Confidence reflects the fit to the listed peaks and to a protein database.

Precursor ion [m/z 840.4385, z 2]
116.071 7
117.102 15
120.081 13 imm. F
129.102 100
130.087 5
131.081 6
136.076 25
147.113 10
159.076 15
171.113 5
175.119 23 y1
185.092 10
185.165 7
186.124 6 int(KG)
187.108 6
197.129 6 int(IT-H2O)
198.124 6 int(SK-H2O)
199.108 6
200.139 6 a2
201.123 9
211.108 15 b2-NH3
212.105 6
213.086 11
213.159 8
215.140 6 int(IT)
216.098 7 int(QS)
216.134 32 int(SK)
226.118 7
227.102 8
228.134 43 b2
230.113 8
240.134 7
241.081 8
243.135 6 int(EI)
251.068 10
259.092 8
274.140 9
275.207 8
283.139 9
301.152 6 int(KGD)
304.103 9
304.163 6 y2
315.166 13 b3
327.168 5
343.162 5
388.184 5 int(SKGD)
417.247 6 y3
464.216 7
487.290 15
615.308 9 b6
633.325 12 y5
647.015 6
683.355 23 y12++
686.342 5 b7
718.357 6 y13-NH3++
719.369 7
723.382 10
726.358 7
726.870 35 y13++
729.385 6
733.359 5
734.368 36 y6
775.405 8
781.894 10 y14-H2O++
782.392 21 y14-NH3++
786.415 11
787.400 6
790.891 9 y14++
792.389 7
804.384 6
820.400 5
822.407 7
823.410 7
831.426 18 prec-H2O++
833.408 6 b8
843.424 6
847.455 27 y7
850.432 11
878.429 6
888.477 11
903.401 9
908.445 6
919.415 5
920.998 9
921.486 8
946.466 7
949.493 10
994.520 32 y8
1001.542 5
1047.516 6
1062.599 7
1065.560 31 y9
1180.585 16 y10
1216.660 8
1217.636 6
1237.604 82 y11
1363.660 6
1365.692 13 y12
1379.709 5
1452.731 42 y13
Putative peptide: VQSKGDAFITSEIER
Confidence: 0.90
Monoisotopic mass: 1678.8526 Da
Observed mass: 1678.862 Da
Order not shown by the fragments: S11-E12

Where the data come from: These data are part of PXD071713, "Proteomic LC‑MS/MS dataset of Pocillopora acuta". Sampled organism(s): Pocillopora acuta. Conditions of this sample: material: whole larvae (pool of 10); time: planula larva. The peptides result from digestion with trypsin. Fragmentation by HCD; spectra measured on Q Exactive HF.